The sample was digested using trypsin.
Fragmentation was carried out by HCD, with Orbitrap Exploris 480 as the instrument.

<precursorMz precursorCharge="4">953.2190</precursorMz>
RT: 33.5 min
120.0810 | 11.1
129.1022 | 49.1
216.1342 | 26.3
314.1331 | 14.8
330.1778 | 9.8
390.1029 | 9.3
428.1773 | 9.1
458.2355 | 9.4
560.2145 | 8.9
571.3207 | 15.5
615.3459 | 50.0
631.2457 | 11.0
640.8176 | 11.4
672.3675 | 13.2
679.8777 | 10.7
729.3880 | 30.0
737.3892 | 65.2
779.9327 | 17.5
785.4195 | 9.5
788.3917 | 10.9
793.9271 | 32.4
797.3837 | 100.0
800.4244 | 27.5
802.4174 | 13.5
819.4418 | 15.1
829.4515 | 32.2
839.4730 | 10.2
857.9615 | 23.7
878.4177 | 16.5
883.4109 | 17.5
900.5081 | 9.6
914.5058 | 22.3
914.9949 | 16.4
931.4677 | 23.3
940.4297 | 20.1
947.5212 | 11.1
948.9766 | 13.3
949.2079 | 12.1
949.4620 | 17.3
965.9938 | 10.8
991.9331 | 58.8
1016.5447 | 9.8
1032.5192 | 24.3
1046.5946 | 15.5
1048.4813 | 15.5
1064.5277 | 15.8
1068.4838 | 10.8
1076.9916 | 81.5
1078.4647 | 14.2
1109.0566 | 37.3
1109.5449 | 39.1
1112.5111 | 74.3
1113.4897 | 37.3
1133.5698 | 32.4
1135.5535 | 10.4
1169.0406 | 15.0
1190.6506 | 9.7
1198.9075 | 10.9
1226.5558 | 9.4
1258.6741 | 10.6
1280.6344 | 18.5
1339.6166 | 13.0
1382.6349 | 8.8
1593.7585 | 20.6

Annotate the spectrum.
y5: 615.3459
y6 +N: 729.3880
y7 +A: 800.4244
y8 +M: 931.4677
y9 +T: 1032.5192
y10 +T: 1133.5698
y11 +F: 1280.6344
y11^2: 640.8176
y14 +PTD: 1593.7585
y14^2: 797.3837
y16^2 +GD: 883.4109
y17^2 +N: 940.4297
y18^2 +C: 991.9331
y19^2 +I: 1048.4813
y20^2 +G: 1076.9916
y21^2 +A: 1112.5111
y22^2 +I: 1169.0406
y23^2 +D: 1226.5558
y27^2: 1382.6349
y34^3: 1198.9075
b2 +SK: 216.1342
b3 +N: 330.1778
b4 +Q: 458.2355
b5 +L: 571.3207
b6 +T: 672.3675
b7 +F: 819.4418
b8 +K: 947.5212
b9 +V: 1046.5946
b11 +SG: 1190.6506
b13^2 +PA: 679.8777
b14^2 +D: 737.3892
b15^2 +I: 793.9271
b16^2 +A: 829.4515
b17^2 +G: 857.9615
b18^2 +I: 914.5058
b19^2 +C: 965.9938
b22^2 +NGD: 1109.0566
y1-H2O: 129.1022
y14-H2O^2: 788.3917
y20-NH3^2: 1068.4838
b7-NH3: 802.4174
b15-NH3^2: 785.4195
precursor-NH3^4: 948.9766
DPT internal: 314.1331
imm. F: 120.0810

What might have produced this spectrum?
SKNQLTFKVSGPADIAGICNGDPTDFTTMANPENKK [almost certain]

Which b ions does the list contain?
b2, b3, b4, b5, b6, b7, b8, b9, b11, b13, b14, b15, b16, b17, b18, b19 and b22.